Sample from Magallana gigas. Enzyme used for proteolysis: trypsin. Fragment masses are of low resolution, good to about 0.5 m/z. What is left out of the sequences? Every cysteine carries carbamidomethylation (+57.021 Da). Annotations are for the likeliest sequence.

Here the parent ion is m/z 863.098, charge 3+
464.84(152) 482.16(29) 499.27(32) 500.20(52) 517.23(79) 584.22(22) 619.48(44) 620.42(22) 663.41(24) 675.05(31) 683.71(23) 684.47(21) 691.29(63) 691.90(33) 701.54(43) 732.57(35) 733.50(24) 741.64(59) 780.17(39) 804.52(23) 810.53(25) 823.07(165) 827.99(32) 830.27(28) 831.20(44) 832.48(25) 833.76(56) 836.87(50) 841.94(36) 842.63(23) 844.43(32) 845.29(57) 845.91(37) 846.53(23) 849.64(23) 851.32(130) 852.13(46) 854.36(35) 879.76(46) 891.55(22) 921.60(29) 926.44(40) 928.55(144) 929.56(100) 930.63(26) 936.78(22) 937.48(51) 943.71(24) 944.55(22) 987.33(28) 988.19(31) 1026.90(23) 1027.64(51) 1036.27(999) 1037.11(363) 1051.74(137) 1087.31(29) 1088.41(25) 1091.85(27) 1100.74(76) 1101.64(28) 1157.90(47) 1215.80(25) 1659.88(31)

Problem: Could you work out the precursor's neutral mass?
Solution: Neutral mass = 3 × (m/z − 1.00728) = 2586.272 Da.

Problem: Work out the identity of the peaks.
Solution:
464.84  y9++
499.27  b5-H2O
500.20  b5-NH3
517.23  b5
741.64  y14++
823.07  y15++
830.27  b8
879.76  y16++
926.44  b9-NH3
928.55  y9 or b17++
1027.64  y10
1036.27  y19++
1100.74  y20++
1157.90  y21++
1659.88  b15

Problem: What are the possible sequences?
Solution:
- GTDNEPTDLYDEPLVPVSSKPSVK (confidence 0.99)